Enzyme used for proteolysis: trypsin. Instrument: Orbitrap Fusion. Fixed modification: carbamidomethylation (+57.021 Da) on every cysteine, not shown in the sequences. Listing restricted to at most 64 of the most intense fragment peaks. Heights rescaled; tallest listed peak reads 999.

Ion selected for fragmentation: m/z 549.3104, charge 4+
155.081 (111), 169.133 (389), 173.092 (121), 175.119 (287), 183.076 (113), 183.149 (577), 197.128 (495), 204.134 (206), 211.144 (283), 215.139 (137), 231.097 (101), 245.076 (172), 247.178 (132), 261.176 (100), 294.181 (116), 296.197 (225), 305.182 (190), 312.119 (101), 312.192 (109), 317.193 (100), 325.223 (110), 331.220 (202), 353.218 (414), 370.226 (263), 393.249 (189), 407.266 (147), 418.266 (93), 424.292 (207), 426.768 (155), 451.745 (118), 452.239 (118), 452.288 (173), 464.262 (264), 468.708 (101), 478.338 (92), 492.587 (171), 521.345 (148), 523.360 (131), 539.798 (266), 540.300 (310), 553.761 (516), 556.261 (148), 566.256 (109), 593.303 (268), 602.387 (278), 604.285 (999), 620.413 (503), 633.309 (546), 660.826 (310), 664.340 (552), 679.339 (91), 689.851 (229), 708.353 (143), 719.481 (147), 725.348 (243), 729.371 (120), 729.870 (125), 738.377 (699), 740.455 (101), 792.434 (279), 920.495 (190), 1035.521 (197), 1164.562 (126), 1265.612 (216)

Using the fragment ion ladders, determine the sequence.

With a charge of 4+, the precursor at m/z 549.3104 amounts to 2193.212 Da as a neutral molecule.

From a start of water plus a proton (19.018), the y ions read from the C-terminal end:
y1 175.119: +156.101 = R
y3 317.193: +142.074 = possibly A + A
y4 464.262: +147.069 = F
y5 593.303: +129.041 = E
y6 664.340: +71.037 = A
y7 792.434: +128.094 = K
y8 920.495: +128.061 = Q
y9 1035.521: +115.026 = D
y10 1164.562: +129.041 = E
y11 1265.612: +101.050 = T
From the last y ion to the whole peptide (MH+): 928.61 = unidentified residues

b ions, from the N-terminus, starting at a proton (1.007):
b(n) 325.223: +324.216 = unidentified residues
b(n) 424.292: +99.069 = V
b(n) 521.345: +97.053 = P
b(n) 620.413: +99.068 = V
b(n) 719.481: +99.068 = V

Joining the ladders at b 719.481 and y 1265.612: 210.13 = a mass that would fit L/I + P

Partial sequence: <324.216>VPVV<210.13>TEDQKAEF<142.074>R.

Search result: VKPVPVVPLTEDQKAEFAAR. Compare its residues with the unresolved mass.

324.216 Da is VKP, whose residues add up to 324.216.
210.13 Da is PL, whose residues add up to 210.137.
142.074 Da is AA, whose residues add up to 142.074.
Whole peptide: calculated 2193.216 Da, measured 2193.212.

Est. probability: 99%
Annotated peaks: 175.119 y1; 317.193 y3; 464.262 y4; 593.303 y5; 664.340 y6; 792.434 y7; 920.495 y8; 1035.521 y9; 1164.562 y10; 1265.612 y11; 633.309 y11²⁺; 689.851 y12²⁺; 738.377 y13²⁺; 492.587 y13³⁺; 325.223 b3; 424.292 b4; 521.345 b5; 261.176 b5²⁺; 620.413 b6; 719.481 b7; 451.745 y8-H2O²⁺; 452.239 y8-NH3²⁺; 729.371 y13-H2O²⁺; 729.870 y13-NH3²⁺; 211.144 b2-NH3; 407.266 b4-NH3; 204.134 b4-NH3²⁺; 169.133 int(PV-CO); 197.128 int(PV); 215.139 int(LT); 231.097 int(TE); 245.076 int(ED); 294.181 int(PVP); 296.197 int(VPV); 312.192 int(PLT); 393.249 int(PVPV); 556.261 int(PLTED)